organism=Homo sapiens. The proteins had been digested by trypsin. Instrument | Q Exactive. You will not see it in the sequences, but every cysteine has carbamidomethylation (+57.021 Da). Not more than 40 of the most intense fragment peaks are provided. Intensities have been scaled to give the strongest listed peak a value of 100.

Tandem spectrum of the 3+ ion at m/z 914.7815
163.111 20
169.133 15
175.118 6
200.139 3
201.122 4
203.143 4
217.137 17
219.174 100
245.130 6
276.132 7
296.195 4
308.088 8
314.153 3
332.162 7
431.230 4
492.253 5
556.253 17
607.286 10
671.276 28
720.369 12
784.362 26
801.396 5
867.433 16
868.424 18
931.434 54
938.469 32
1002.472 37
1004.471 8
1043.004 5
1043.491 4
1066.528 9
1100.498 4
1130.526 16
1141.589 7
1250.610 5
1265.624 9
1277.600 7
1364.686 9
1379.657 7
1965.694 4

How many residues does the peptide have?
Peptide length = 24 residues.

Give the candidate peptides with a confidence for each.
IMSLVDPN(deam)HSGLVTFQAFIDFM(ox)SR
Chance of being right: 0.85
Lower-ranked matches: anything else, 0.15

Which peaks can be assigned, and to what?
y1 = 175.118 | internal SL = 201.122 | a2 = 217.137 | b2 = 245.130 | internal FQ = 276.132 | b3-H2O = 314.153 | b3 = 332.162 | internal MSLV = 431.230 | y4-CH4SO = 492.253 | y4 = 556.253 | y5-CH4SO = 607.286 | y5 = 671.276 | y6-CH4SO = 720.369 | y6 = 784.362 | y7-CH4SO = 867.433 | y7 = 931.434 | y8-CH4SO = 938.469 | y8 = 1002.472 | y9-CH4SO = 1066.528 | y9 = 1130.526 | b12 = 1265.624 | y10 = 1277.600 | b13 = 1364.686